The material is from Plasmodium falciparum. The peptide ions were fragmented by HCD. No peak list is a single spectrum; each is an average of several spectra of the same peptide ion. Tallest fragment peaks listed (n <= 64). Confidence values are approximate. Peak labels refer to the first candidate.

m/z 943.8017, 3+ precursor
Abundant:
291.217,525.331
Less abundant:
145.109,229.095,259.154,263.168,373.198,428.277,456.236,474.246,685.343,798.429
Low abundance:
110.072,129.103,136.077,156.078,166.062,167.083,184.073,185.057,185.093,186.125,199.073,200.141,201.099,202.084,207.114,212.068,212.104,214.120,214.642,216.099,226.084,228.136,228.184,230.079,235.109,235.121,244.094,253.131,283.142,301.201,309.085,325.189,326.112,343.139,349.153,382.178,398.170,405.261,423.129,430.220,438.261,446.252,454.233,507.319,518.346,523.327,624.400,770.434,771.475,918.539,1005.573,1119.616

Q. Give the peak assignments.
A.
110.072	imm H
145.109	cleaved tag
184.073	int(NS-18)
186.125	int(NV-28)
200.141	int(NL-28)
201.099	int(NN-28)
202.084	int(NS)
207.114	int(SF-28)
212.104	int(PN)
214.120	int(NV)
214.642	y2^2
216.099	int(NT)
226.084	int(EN-18)
228.136	int(NL)
229.095	int(NN)
235.109	int(SF)
235.121	int(PH)
244.094	int(EN)
259.154	b1
263.168	y3^2
291.217	y1
325.189	int(PNL)
343.139	int(NNN)
349.153	int(NSF)
373.198	b2
382.178	int(SFF)
428.277	y2
446.252	a3
454.233	int(PNLE)
456.236	b3-18
474.246	b3
507.319	y3-18
525.331	y3
624.400	y4
685.343	b5
770.434	a6
771.475	y5
798.429	b6
918.539	y6
1005.573	y7
1119.616	y8

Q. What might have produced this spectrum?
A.
1. (+144.10)-NNTPNLENNNNNNVNSFFVPHK(+144.10)	high